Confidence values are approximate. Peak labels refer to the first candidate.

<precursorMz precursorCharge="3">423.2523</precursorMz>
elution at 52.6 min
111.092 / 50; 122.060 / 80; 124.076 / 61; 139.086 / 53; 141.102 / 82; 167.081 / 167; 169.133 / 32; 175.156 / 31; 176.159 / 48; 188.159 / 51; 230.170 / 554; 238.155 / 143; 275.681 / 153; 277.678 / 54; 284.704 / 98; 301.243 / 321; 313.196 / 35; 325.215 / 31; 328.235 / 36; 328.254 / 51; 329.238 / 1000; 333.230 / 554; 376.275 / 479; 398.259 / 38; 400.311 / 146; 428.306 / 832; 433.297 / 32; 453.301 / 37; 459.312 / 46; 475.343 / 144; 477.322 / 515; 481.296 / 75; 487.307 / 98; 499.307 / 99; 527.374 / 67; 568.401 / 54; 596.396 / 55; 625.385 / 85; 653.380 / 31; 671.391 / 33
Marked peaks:
376.28  y1
477.32  y2
329.24  b1
428.31  b2
527.37  b3
459.31  y2-H2O
596.40  b4-H3PO4
301.24  a1
400.31  a2
230.17  intact tag
Candidate sequences: {"[+229.1629]-VVVS[+79.9663]PTK[+229.1629]": 0.99}
Modified residues: a TMT 6/10/11-plex tag on the N-terminus, phosphorylation on S4 and a TMT 6/10/11-plex tag on K7
Theoretical neutral mass: 1266.7354 Da
Precursor error: -0.3 ppm
Backbone bonds with an ion: 5 of 6
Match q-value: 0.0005
Protein match: Nucleolin (NCL, P19338)
Organism: Homo sapiens
Residues the ladder does not order: S4-P5

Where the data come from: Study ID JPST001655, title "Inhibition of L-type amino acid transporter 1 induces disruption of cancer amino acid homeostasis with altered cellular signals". Organism: Homo sapiens. Tryptic phosphopeptides enriched by Fe(III)-IMAC, TMT 10-plex labeled, mixed, high pH C18 fractionated; nano LC-MS/MS on Q Exactive, MS2-based TMT quantitation. Conditions of this sample: material: biliary tract cancer cells; strain: KKU-213; time: 30 min; extract: Fe(III)-IMAC phosphopeptide enrichment. Cleaved with trypsin. Source instrument: Q Exactive.